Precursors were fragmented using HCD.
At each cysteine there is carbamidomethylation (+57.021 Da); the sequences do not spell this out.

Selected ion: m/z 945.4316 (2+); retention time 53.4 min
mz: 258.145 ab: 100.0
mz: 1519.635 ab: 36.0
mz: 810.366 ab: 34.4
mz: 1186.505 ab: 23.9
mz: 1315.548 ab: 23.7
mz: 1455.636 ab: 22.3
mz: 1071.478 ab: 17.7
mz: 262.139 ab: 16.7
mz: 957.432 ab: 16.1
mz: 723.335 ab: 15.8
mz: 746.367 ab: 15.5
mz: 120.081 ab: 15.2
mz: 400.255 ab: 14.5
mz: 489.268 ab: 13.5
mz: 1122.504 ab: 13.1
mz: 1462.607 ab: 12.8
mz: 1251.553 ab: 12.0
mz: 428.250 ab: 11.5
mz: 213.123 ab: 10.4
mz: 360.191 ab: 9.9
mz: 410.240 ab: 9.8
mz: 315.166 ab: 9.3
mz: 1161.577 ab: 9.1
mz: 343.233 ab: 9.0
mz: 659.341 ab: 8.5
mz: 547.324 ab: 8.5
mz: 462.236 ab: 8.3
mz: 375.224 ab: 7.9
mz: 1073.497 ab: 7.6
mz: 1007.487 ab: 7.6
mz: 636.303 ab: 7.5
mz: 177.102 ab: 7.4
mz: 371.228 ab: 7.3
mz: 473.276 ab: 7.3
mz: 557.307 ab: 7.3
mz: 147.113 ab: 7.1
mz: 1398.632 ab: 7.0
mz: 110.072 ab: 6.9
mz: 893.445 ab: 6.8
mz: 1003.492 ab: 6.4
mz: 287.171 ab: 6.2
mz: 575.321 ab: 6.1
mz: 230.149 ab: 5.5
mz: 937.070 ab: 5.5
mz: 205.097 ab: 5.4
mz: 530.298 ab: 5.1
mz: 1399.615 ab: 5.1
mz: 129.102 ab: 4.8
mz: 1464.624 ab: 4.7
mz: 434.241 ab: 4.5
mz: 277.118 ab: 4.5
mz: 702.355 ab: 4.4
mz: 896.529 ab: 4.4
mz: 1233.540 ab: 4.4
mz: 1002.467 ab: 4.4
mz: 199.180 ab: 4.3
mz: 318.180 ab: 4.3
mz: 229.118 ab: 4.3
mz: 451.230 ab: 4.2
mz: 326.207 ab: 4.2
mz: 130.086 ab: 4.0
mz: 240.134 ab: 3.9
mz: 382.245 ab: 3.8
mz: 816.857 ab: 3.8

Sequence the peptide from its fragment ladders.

The 2+ precursor ion, m/z 945.4316, has neutral mass 1888.849 Da.

From a start of water plus a proton (19.018), the y ions read from the C-terminal end:
y1 147.113: +128.095 = K
y2 262.139: +115.026 = D
y3 375.224: +113.085 = L/I
y4 489.268: +114.044 = N
y5 636.303: +147.035 = M(+15.99)
y6 723.335: +87.032 = S
y7 810.366: +87.031 = S
y8 957.432: +147.066 = F
y9 1071.478: +114.046 = N
y10 1186.505: +115.027 = D
y11 1315.548: +129.043 = E
y12 1462.607: +147.059 = F
y13 1519.635: +57.028 = G
From the end of the y ladder to the whole peptide (MH+): 370.22 = a gap that this step does not resolve

From the N-terminus, the b series, with one proton (1.007) as its origin:
b? 258.145: +257.138 = perhaps E + K, or R + T (order unknown)
b? 371.228: +113.083 = L/I
b? 428.250: +57.022 = G
b? 575.321: +147.071 = F

From these steps alone: [257.138 Da]LGFEDNFSSM(ox)NLDK. Mass does not tell L from I, so L stands for either.

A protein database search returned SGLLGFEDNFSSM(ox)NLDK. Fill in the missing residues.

257.138 = SGL (calculated 257.138)
Calculated mass 1888.851 Da; observed 1888.849 Da.

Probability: 0.99
Marked peaks: 258.145 b3 | 1519.635 y13 | 810.366 y7 | 1186.505 y10 | 1315.548 y11 | 1455.636 y13-CH4SO | 1071.478 y9 | 262.139 y2 | 957.432 y8 | 723.335 y6 | 746.367 y7-CH4SO | 120.081 imm(F) | 400.255 a5 | 489.268 y4 | 1122.504 y10-CH4SO | 1462.607 y12 | 1251.553 y11-CH4SO | 428.250 b5 | 410.240 b5-H2O | 343.233 a4 | 547.324 a6 | 375.224 y3 | 636.303 y5 | 177.102 int(GF-CO) | 371.228 b4 | 557.307 b6-H2O | 147.113 y1 | 575.321 b6 | 230.149 a3 | 205.097 int(GF) | 129.102 y1-H2O | 277.118 int(FE) | 318.180 int(LGF) | 229.118 int(LD) | 130.086 y1-NH3 | 240.134 b3-H2O | 816.857 y14^2